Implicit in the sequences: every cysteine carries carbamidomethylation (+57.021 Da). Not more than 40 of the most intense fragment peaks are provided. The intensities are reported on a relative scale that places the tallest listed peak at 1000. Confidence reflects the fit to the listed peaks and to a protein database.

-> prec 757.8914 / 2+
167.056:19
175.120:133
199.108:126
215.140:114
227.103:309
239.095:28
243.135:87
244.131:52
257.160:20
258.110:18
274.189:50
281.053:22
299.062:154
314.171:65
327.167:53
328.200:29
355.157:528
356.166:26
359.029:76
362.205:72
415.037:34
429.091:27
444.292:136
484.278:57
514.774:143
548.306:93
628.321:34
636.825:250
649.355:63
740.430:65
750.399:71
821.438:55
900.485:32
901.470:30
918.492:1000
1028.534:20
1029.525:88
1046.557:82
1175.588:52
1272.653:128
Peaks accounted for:
EP-CO internal: 199.108
a2: 215.140
EP internal: 227.103
b2: 243.135
EQ internal: 258.110
y3: 362.205
y10-H2O²⁺: 514.774
y5: 548.306
y12-NH3²⁺: 628.321
y12²⁺: 636.825
y6: 649.355
y7: 750.399
y8: 821.438
y9-H2O: 900.485
y9-NH3: 901.470
y9: 918.492
y10-H2O: 1028.534
y10-NH3: 1029.525
y10: 1046.557
y11: 1175.588
y12: 1272.653
Top hit: IEPEQPATTSVNTK (99%)
Modifications: none; Precursor error: +3.9 ppm; Bond coverage: 9 of 13; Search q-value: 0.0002; Precursor neutral mass: 1513.768 Da; Residues the ladder does not order: I1-E2, S10-V11, N12-K14

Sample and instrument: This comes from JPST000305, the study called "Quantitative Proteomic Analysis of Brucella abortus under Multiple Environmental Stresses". Organism(s): Brucella abortus. The sample: strain: 104-M; material: cells. The proteins underwent trypsin digestion. Mass spectrometer: Q Exactive.